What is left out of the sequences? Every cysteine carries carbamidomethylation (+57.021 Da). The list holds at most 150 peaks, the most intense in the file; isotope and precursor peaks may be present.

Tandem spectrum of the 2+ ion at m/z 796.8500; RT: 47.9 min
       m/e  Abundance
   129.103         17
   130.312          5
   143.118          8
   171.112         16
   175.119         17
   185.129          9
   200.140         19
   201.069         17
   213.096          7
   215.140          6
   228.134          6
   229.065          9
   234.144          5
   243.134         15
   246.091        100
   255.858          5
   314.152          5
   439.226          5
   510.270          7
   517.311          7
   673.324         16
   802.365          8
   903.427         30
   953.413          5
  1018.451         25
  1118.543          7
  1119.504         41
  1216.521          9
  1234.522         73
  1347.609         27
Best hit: MNIDTDTQ(deam)YAYTR (99%)
PTMs: deamidation on Q8; Theoretical neutral mass: 1591.6824 Da; Mass error: +1.9 ppm; Explained intensity: 74%; Backbone bonds with an ion: 10 of 12; Order taken from the database: M1-N2, Y11-T12
Fragment ions: y1 175.119; y3 439.226; y4 510.270; y5 673.324; y6 802.365; y7 903.427; y8 1018.451; y9 1119.504; y10 1234.522; y11 1347.609; b2 246.091; y10-H2O 1216.521; b2-NH3 229.065; int. NI-CO 200.140; int. NI 228.134

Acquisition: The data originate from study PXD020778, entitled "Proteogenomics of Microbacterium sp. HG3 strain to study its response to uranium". Species: Microbacterium sp. The sample: strain: HG3. Digest: trypsin. MS used: Q Exactive HF.